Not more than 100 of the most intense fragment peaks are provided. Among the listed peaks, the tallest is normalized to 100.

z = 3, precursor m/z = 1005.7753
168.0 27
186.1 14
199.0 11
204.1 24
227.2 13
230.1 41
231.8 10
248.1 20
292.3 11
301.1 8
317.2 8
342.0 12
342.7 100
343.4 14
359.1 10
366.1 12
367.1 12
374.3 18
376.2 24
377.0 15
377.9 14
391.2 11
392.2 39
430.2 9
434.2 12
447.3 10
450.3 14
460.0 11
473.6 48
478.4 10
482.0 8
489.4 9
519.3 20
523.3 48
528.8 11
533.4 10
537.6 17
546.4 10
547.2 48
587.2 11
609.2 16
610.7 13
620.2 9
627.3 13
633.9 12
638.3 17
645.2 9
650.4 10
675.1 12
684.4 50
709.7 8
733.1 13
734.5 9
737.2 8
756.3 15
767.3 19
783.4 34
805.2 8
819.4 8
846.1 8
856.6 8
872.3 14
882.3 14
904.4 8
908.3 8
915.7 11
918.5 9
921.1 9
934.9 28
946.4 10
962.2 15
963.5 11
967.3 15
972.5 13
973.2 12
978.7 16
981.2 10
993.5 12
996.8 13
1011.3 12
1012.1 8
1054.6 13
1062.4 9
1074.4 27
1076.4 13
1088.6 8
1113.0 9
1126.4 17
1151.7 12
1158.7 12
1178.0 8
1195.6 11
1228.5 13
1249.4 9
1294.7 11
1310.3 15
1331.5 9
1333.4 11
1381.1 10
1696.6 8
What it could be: {"[TMT6plex]-FGIHVYQFPEC[Carbamidomethyl]DS[Phospho]DEDEDFK[TMT6plex]": "secure, 99%"}
Modified residues: a TMT 6/10/11-plex tag on the N-terminus, carbamidomethylation on C11, phosphorylation on S13 and a TMT 6/10/11-plex tag on K20 | Elemental formula: C126[13C]8H190N27[15N]2O46PS | Calculated mass: 3014.3087 Da | Mass error: -1.5 ppm | Bonds covered: 12 of 19 | Species: Homo sapiens | Precursor neutral mass: 3014.304 Da
What each peak is:
- b4++, 342.7
- y1-NH3, 359.1
- y1, 376.2
- b5++, 392.2
- b2, 434.2
- b6++, 473.6
- a3, 519.3
- y2, 523.3
- b3, 547.2
- y3, 638.3
- b4, 684.4
- y4, 767.3
- b5, 783.4
- y5, 882.3
- b6, 946.4
- prec-H3PO4+++, 973.2
- y6, 1011.3
- y7, 1126.4
- y12-H3PO4, 1696.6

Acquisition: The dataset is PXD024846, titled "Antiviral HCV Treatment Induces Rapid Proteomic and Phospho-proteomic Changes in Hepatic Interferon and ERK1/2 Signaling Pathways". Material from Homo sapiens was analysed. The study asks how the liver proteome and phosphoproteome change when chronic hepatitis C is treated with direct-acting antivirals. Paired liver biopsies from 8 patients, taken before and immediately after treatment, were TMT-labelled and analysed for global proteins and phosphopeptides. The mass spectrometer used for acquisition was Orbitrap Fusion. Expect fragment mass errors of up to 0.5 m/z.